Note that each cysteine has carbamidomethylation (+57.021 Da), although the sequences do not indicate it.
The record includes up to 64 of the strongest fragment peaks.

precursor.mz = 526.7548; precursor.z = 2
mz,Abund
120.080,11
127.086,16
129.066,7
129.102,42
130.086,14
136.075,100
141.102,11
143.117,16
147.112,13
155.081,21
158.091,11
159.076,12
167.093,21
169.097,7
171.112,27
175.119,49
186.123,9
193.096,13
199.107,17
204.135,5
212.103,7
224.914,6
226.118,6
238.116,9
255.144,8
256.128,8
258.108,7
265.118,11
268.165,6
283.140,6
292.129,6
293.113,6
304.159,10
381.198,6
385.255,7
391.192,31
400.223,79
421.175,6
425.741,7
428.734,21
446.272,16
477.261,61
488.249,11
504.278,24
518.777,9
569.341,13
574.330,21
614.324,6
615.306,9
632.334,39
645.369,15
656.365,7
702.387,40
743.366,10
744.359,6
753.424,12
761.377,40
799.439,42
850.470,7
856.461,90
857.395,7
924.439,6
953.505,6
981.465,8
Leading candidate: AGYEQISER, 99%
Mods: none
Calculated mass: 1051.4934 Da
Mass error: +1.5 ppm
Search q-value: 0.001
Order taken from the database: none
Explained peaks: 129.066 b2 | 136.075 immonium Y | 158.091 y1-NH3 | 175.119 y1 | 292.129 b3 | 304.159 y2 | 391.192 y3 | 421.175 b4 | 504.278 y4 | 614.324 y5-H2O | 615.306 y5-NH3 | 632.334 y5 | 743.366 y6-H2O | 744.359 y6-NH3 | 761.377 y6 | 924.439 y7 | 981.465 y8

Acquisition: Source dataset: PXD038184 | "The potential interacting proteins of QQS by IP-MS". Organism: Arabidopsis thaliana. The sample: material: anthers; time: flower stage 12-15; extract: immunoprecipitate. Cleavage enzyme: trypsin. Mass spectrometer LTQ, fragmentation HCD.